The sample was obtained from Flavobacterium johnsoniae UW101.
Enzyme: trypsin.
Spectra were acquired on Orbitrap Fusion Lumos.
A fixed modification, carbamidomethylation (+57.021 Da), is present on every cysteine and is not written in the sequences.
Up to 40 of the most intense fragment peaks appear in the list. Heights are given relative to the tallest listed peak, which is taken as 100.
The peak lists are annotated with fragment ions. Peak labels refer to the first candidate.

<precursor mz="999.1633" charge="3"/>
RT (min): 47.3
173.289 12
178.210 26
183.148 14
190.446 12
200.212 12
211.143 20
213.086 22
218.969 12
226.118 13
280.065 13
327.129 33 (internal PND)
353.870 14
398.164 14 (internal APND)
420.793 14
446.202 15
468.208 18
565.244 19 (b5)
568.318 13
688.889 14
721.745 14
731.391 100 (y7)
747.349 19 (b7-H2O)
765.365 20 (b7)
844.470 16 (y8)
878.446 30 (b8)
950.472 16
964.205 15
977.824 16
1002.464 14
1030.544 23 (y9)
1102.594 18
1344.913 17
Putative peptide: NNHQATVIAPNDFPDFLAWLPGSE[Methyl]TVK
ID confidence: outside chance, 35%
Alternatives: none found